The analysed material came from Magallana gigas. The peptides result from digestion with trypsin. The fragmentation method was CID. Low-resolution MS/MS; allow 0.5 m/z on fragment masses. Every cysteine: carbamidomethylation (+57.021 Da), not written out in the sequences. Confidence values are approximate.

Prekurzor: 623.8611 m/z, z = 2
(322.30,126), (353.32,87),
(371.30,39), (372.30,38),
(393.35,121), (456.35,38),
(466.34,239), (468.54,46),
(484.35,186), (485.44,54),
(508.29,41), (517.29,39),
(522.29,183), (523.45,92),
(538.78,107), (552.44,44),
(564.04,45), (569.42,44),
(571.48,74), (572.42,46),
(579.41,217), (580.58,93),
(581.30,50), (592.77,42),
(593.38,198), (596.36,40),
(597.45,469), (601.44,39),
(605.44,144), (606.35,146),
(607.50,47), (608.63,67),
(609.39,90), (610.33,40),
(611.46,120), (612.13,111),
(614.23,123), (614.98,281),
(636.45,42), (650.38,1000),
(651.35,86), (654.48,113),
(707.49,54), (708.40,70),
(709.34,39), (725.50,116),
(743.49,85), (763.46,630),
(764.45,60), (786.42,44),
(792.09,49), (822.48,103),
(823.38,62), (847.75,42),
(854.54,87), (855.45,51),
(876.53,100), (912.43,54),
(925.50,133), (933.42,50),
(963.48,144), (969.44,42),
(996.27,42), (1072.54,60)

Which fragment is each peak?
322.30 is y2, 393.35 is y3, 522.29 is y4, 593.38 is y5, 650.38 is y6, 763.46 is y7, 876.53 is y8, 963.48 is y9, 538.78 is y10 2+, 371.30 is b4, 484.35 is b5, 597.45 is b6, 654.48 is b7, 725.50 is b8, 854.54 is b9, 925.50 is b10, 1072.54 is b11, 353.32 is b4-H2O, 466.34 is b5-H2O, 579.41 is b6-H2O, 636.45 is b7-H2O, 707.49 is b8-H2O, 456.35 is a5, 569.42 is a6, 614.98 is parent-H2O 2+, 485.44 is b5 M+1, 580.58 is b6-H2O M+1, 651.35 is y6 M+1, 764.45 is y7 M+1, 855.45 is b9 M+1

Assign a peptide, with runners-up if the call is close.
GLLSLIGAEAFR
Est. probability: 99%

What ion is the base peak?
That peak, m/z 650.38, is y6: the last 6 residues (GAEAFR), charge 1+.

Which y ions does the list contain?
y2, y3, y4, y5, y6, y7, y8, y9 and y10.

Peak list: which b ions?
b4, b5, b6, b7, b8, b9, b10 and b11.